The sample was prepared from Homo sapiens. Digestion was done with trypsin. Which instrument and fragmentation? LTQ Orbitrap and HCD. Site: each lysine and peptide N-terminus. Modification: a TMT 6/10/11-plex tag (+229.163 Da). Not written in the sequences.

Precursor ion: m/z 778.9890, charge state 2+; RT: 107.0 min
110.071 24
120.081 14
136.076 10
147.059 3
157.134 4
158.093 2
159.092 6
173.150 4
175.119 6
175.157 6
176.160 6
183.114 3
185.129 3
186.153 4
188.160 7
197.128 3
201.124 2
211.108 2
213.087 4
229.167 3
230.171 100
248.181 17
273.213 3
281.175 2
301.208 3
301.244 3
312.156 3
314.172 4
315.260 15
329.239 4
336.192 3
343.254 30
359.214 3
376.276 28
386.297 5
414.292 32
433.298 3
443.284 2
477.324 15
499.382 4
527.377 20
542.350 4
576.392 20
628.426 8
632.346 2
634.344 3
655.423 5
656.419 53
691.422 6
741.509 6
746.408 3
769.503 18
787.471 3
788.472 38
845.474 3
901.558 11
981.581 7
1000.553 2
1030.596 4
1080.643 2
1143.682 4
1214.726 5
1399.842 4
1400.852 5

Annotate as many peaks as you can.
* 376.276 = y1
* 477.324 = y2
* 576.392 = y3
* 691.422 = y4
* 788.472 = y5
* 901.558 = y6
* 1030.596 = y7
* 1143.682 = y8
* 1214.726 = y9
* 343.254 = b1
* 414.292 = b2
* 527.377 = b3
* 656.419 = b4
* 769.503 = b5
* 981.581 = b7
* 1080.643 = b8
* 315.260 = a1
* 386.297 = a2
* 499.382 = a3
* 628.426 = a4
* 741.509 = a5
* 157.134 = int. AL-CO
* 183.114 = int. VT-H2O
* 185.129 = int. AL
* 201.124 = int. VT
* 213.087 = int. PD
* 312.156 = int. PDV
* 314.172 = int. ALE
* 230.171 = whole tag

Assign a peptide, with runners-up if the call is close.
LALELPDVTK
Posterior probability: 99%
Next best: n/a

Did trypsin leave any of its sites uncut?
No.